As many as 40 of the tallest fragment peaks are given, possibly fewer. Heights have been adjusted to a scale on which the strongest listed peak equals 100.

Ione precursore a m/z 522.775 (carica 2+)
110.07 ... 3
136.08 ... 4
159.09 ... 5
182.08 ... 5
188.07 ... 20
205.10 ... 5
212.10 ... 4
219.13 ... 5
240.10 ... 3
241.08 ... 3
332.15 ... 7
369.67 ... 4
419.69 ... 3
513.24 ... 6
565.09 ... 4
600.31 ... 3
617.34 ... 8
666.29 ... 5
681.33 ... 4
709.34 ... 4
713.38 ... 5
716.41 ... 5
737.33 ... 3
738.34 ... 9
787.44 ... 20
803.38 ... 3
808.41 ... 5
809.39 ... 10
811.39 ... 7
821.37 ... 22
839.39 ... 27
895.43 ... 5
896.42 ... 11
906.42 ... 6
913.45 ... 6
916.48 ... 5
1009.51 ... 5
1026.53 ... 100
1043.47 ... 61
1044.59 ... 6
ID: QEAVRNQSL (prob. 0.99)
Modifications: none
Intensity explained: 21%
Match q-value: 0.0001
Species: Homo sapiens
Observed mass: 1043.535 Da
Marked peaks: [(219.13, "y2"), (617.34, "y5"), (716.41, "y6"), (787.44, "y7"), (916.48, "y8"), (913.45, "b8"), (600.31, "y5-NH3"), (240.10, "b2-H2O"), (241.08, "b2-NH3"), (681.33, "b6-NH3"), (808.41, "b7-H2O"), (809.39, "b7-NH3"), (896.42, "b8-NH3")]

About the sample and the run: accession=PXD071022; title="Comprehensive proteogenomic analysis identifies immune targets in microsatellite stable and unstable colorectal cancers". The sample analysed here came from Homo sapiens. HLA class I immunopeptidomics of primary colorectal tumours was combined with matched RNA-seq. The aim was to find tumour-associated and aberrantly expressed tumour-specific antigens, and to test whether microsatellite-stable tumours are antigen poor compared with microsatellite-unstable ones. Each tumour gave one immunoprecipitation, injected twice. Experimental condition: material: primary tumor tissue (sigmoid colon); clinical group: colon adenocarcinoma; extract: HLA class I peptides (W6/32 immunoprecipitation). Peptides analyzed as is, no protease digest. Instrument | Orbitrap Ascend.